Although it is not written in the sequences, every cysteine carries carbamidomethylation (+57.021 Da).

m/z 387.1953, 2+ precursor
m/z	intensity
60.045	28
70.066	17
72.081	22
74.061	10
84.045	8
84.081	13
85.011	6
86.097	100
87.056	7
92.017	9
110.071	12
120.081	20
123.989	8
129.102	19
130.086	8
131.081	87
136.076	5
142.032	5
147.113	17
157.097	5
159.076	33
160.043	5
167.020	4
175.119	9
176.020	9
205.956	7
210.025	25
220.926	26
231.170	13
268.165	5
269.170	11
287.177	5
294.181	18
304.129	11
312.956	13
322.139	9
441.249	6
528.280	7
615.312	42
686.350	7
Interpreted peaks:
  147.113 y1
  294.181 y2
  441.249 y3
  528.280 y4
  615.312 y5
  686.350 y6
  159.076 b2
  129.102 y1-H2O
  130.086 y1-NH3
  60.045 a1
  131.081 a2
  304.129 int(SSF-H2O)
  322.139 int(SSF)
  84.081 Imm-K-NH3
  120.081 Imm-F
Likeliest peptide: SASSFFK
Assignment confidence: firm, 99%
Calculated mass: 772.3756 Da
Precursor mass error: +0.6 ppm
Bonds covered: 6 of 6
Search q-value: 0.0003
Residues the ladder does not order: none

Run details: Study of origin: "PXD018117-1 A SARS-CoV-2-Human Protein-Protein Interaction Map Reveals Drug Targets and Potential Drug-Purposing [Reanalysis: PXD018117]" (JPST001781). Enzyme: trypsin. Spectra from Q Exactive Plus.